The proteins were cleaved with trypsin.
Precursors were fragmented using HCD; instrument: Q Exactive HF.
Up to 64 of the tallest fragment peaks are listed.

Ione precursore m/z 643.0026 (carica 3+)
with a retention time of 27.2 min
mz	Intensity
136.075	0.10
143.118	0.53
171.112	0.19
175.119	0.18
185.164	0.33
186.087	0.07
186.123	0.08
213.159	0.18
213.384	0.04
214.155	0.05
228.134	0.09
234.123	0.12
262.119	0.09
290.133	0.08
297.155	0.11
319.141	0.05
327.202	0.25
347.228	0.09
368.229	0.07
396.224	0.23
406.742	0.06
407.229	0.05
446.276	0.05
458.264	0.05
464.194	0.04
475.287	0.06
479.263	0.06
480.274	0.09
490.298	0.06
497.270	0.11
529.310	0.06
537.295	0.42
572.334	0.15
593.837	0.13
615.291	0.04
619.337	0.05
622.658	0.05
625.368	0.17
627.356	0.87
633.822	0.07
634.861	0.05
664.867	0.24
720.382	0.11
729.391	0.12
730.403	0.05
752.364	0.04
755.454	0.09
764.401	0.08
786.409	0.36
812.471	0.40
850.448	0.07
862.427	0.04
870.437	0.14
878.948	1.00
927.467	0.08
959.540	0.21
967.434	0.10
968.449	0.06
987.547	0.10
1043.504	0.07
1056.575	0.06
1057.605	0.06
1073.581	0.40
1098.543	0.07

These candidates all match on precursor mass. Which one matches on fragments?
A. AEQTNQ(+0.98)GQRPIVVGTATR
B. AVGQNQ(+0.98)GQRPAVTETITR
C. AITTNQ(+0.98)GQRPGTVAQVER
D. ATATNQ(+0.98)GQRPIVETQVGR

AVGQNQ(+0.98)GQRPAVTETITR, labeled B. Match counts for b and y ions: 1 for A, 12 for B, 1 for C and 1 for D.

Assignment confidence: very likely, 85%
Other possibilities: AVGQN(+0.98)QGQRPAVTETITR (long shot, 15%)
Assignments under the best match: y16++ at 878.948 | y11-H2O++ at 627.356 | a2 at 143.118 | y14++ at 786.409 | y12++ at 664.867 | b2 at 171.112 | y1 at 175.119 | y16-NH3++ at 870.437 | y13++ at 729.391 | y6 at 720.382 | y9 at 987.547 | b3 at 228.134 | y3-H2O++ at 186.123 | y15++ at 850.448 | internal GQ at 186.087 | y4 at 490.298 | y5 at 619.337